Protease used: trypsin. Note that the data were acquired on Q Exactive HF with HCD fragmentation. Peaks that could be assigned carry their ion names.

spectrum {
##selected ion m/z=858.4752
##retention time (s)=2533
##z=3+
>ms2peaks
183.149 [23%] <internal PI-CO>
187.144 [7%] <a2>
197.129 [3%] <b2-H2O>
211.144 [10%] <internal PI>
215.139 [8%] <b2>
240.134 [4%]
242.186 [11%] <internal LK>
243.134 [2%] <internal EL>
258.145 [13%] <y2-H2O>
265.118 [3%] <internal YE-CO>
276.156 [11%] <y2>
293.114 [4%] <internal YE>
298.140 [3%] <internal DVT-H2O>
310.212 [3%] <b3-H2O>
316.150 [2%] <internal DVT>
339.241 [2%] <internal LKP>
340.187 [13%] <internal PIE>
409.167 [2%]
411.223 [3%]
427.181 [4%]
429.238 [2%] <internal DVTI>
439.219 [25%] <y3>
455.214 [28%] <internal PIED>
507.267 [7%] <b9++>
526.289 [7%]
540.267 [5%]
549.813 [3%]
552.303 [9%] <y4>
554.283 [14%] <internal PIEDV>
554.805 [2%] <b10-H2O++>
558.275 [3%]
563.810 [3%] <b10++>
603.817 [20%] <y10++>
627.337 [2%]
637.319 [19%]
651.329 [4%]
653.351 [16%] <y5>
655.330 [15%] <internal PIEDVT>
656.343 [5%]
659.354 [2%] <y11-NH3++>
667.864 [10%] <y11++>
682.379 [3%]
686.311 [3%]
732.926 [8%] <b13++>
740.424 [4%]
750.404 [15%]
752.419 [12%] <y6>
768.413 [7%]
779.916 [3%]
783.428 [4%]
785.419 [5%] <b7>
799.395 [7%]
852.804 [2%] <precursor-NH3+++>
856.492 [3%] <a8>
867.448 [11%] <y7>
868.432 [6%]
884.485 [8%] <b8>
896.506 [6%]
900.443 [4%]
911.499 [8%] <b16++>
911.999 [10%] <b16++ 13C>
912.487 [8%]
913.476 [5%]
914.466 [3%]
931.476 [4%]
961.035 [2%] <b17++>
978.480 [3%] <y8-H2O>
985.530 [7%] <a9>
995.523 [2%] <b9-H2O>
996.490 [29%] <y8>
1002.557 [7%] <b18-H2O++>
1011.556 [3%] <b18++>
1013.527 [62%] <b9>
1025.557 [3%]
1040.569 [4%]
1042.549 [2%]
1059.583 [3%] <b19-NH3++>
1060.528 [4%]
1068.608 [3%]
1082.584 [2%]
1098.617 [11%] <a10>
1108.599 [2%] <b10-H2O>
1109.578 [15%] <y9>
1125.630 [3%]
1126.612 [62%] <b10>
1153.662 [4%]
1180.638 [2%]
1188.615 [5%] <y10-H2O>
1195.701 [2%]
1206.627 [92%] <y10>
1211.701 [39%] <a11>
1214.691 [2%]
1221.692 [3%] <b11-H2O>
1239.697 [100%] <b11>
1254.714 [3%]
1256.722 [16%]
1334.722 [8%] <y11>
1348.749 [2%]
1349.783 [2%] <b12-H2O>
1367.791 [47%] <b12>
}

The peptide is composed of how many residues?
It contains 22 residues.

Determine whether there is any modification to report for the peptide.
No, none.

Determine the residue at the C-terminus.
The residue is lysine (K).

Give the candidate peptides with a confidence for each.
LTLGDREVELLKPIEDVTIYEK (confidence 99%)

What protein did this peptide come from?
Titin (A0A480SN35), residues 6165 to 6186 (not unique: other genes encoding it, 18).

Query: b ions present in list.
b2, b7, b8, b9, b10, b11, b12, b13, b16, b17 and b18.

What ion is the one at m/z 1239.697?
That peak, m/z 1239.697, is b11: the first 11 residues (LTLGDREVELL), charge 1+.

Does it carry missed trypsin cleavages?
1 (after R6).